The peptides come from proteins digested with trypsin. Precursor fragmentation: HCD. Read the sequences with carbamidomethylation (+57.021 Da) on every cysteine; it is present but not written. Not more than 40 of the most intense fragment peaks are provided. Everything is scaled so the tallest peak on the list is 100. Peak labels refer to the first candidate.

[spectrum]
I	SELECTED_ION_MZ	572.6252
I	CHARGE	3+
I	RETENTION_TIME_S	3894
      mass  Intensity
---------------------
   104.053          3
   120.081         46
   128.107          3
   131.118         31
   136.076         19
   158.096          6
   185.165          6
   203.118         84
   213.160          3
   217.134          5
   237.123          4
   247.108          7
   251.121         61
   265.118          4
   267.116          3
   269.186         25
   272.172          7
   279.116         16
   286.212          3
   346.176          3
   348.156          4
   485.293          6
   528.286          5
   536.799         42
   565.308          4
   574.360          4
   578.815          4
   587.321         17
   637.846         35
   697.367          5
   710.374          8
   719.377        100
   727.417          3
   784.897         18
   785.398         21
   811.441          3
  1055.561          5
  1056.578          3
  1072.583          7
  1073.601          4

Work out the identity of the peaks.
y12++ 719.377
a2 251.121
imm(F) 120.081
y9++ 536.799
y11++ 637.846
y13++ iso1 785.398
imm(Y) 136.076
y13++ 784.897
y10++ 587.321
b2 279.116
y12-H2O++ 710.374
y9 1072.583
YT-H2O internal 247.108
y2 272.172
y4 485.293
y9-NH3++ 528.286
y9-NH3 1055.561
YT internal 265.118
YT-CO internal 237.123
y6 727.417
TPF internal 346.176
y7-NH3 811.441
imm(M) 104.053

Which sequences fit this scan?
FMYTTPFTLEGRPR
Match probability: 0.99

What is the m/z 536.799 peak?
m/z: 536.799 | Ion: y9++ | Description: the last 9 residues (PFTLEGRPR), charge 2+

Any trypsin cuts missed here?
No site was missed.

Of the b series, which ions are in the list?
b2.

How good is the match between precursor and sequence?
Calculated m/z 572.6240 implies an error of +2.1 ppm.